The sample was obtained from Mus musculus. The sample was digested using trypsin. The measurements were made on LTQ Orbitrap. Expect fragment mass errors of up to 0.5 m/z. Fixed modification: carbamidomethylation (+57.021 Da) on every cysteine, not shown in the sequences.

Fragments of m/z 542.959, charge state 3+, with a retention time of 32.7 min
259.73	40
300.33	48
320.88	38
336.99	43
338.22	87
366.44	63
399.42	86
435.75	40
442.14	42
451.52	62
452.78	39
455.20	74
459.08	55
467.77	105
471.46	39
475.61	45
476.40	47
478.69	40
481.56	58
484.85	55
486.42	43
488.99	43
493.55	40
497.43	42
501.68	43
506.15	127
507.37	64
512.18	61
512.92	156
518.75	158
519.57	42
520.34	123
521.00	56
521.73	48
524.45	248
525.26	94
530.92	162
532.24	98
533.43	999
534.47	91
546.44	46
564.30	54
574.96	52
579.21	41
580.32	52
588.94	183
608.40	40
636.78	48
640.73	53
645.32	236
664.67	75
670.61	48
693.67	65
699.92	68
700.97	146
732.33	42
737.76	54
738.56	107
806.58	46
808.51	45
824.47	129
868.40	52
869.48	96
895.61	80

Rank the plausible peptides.
R(+6.02)HVFGESDELIGQK(+6.02), very strong

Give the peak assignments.
338.22: y3
451.52: y4
693.67: y6
808.51: y7
895.61: y8
512.92: y9²⁺
300.33: b2
399.42: b3
467.77: b8²⁺
588.94: b10²⁺
645.32: b11²⁺

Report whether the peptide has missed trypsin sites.
None present.

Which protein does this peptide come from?
Triosephosphate isomerase (Tpi1, P17751), residues 100 to 113.

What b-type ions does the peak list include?
b2, b3, b8, b10 and b11.

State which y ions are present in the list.
y3, y4, y6, y7, y8 and y9.